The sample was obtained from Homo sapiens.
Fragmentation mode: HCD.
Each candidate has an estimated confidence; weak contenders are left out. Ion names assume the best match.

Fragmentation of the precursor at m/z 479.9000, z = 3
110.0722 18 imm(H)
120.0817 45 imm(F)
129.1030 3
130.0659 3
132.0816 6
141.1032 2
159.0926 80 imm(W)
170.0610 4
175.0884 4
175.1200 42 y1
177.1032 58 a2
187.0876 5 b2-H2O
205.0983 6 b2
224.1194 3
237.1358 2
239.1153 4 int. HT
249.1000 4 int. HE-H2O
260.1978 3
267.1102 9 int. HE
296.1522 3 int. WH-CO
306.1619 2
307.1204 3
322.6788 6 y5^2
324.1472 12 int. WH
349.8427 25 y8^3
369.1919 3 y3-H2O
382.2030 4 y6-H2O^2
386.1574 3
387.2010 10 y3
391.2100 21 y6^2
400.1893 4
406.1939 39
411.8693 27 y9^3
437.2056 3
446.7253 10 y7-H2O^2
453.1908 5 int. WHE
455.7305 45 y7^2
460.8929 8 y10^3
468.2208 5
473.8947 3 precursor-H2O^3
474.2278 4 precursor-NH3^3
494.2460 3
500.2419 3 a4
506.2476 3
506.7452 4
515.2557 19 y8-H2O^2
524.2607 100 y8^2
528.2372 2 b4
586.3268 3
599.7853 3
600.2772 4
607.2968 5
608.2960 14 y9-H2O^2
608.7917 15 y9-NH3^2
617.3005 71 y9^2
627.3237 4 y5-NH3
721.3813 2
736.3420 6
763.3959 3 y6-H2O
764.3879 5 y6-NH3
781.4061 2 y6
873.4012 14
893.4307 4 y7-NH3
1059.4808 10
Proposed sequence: GFWHEHTRPDR
Chance of being right: 99%
Modified residues: none
Elemental formula: C64H88N22O17
Calculated monoisotopic mass: 1436.6698 Da
Intensity explained: 83%